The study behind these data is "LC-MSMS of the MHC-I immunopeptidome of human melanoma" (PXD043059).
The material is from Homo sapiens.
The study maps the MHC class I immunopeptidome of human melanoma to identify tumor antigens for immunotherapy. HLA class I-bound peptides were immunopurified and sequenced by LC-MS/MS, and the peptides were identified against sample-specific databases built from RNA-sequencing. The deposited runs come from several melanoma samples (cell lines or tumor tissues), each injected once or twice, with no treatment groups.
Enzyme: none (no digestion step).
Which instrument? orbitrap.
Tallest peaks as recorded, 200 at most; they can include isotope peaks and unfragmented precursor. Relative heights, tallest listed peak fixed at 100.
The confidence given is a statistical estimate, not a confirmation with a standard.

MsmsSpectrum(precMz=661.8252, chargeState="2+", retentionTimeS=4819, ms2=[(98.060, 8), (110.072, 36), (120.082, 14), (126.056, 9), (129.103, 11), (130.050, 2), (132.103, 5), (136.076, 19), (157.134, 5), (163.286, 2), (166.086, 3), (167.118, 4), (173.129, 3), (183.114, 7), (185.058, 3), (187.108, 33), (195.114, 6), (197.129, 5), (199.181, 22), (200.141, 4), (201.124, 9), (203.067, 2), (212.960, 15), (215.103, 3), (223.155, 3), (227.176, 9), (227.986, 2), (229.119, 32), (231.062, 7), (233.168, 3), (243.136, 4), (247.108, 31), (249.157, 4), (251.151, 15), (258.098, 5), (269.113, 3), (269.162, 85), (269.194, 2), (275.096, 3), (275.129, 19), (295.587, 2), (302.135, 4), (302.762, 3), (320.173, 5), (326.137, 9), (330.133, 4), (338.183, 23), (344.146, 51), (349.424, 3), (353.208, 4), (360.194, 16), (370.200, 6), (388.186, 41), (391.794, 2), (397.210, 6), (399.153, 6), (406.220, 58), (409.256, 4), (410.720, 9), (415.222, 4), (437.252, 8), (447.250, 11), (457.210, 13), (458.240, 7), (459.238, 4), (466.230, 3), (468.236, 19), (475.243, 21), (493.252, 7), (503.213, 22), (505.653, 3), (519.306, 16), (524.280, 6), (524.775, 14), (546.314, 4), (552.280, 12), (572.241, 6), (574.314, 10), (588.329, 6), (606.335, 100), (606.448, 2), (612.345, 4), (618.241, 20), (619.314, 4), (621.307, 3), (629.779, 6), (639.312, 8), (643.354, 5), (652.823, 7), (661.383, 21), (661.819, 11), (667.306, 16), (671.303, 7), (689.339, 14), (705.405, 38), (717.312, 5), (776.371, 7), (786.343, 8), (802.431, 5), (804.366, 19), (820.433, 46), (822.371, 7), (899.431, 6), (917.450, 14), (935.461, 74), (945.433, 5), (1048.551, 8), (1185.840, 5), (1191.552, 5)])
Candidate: [Gln->pyro-Glu]-QYLDDVSLHHL
Estimated probability: 0.99
Could also be: n/a
Formula: C60H87N15O19 | Precursor error: +4.2 ppm | Backbone bonds with an ion: 9 of 10 | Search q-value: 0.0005 | Protein: Protein MON2 homolog (MON2, Q7Z3U7) | Species: Homo sapiens | Observed mass: 1321.636 Da | Order not shown by the fragments: Q1-Y2
Fragment ions:
y5: 606.335
y2: 269.162
y8: 935.461
y3: 406.220
int LDD: 344.146
y7: 820.433
b3: 388.186
y6: 705.405
immonium H: 110.072
int VS: 187.108
int LD: 229.119
a2: 247.108
int SLH: 338.183
b4: 503.213
int SLHH: 475.243
b5: 618.241
y8^2: 468.236
immonium Y: 136.076
y4: 519.306
a3: 360.194
y2-H2O: 251.151
y9^2: 524.775
y8-H2O: 917.450
int SL: 201.124
y7^2: 410.720
int VSLH: 437.252
b7-H2O: 786.343
y9: 1048.551
int DD: 231.062
int SL-H2O: 183.114
prec-H2O^2: 652.823
y5-H2O: 588.329
b8-H2O: 899.431
y7-H2O: 802.431
y1: 132.103
int SLH-H2O: 320.173
b6: 717.312
b10: 1191.552
int DVSL: 415.222
y6^2: 353.208
int DVS: 302.135
int DDV: 330.133
int DV: 215.103
int SL-CO: 173.129
int DD-CO: 203.067